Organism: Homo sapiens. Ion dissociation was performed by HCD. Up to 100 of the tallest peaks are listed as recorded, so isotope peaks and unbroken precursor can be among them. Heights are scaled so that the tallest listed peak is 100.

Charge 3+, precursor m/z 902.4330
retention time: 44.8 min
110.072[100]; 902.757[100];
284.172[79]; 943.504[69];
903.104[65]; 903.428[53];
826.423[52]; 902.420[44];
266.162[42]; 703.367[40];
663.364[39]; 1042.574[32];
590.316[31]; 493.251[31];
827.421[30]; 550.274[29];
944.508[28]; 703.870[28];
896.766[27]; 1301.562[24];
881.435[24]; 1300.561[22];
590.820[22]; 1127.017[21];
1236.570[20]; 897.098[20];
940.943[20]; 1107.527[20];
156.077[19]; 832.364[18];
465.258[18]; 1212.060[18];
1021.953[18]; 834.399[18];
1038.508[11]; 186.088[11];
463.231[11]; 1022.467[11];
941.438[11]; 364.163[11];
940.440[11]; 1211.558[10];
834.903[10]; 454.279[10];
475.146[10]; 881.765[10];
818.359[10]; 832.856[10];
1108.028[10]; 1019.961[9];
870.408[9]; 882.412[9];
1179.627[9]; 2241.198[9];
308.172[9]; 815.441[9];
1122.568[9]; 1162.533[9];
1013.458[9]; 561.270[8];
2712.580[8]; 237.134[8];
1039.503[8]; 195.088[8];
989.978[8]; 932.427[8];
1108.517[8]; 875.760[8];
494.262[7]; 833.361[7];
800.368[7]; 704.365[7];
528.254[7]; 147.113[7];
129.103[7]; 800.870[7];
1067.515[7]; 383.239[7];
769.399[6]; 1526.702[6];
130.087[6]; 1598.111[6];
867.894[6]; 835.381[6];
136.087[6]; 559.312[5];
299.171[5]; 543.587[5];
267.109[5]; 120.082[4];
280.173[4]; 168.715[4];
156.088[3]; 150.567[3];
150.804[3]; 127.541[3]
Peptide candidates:
- ANLGHGLYPDM(ox)DPEHVGAFVDAVHK [99%]
Molecular formula: C120H177N33O37S
Monoisotopic mass: 2704.2704 Da
Protein match: Uroporphyrinogen decarboxylase (UROD, P06132)
Location: 335-359
Protein's organism: Homo sapiens
Observed mass: 2704.277 Da
Peak assignments:
y1: 147.11
y2: 284.17
y3: 383.24
y4: 454.28
y7: 815.44
y9: 943.50
y10: 1042.57
y11: 1179.63
y11++: 590.32
y13++: 703.37
y15++: 834.40
y17++: 940.44
y18++: 1021.95
b2: 186.09
b3: 299.17
b5: 493.25
b6: 550.27
b7: 663.36
b8: 826.42
b10: 1038.51
b12: 1300.56
b15++: 832.36
b23++: 1211.56
y1-H2O: 129.10
y1-NH3: 130.09
y2-H2O: 266.16
y18-NH3++: 1013.46
b12-CH4SO: 1236.57
a5: 465.26
precursor-NH3+++: 896.77
internal-GH: 195.09
internal-HV: 237.13
internal-EH: 267.11
internal-LGH: 308.17
internal-PEH: 364.16
internal-PEHV: 463.23
imm(H): 110.07
imm(F): 120.08
y11++ 13C: 590.82
y13++ 13C: 703.87
b8 13C: 827.42
y15++ 13C: 834.90
precursor-NH3+++ 13C: 897.10
y17++ 13C: 940.94
y17++ 13C2: 941.44
y9 13C: 944.51
b10 13C: 1039.50
b23++ 13C: 1212.06
b12 13C: 1301.56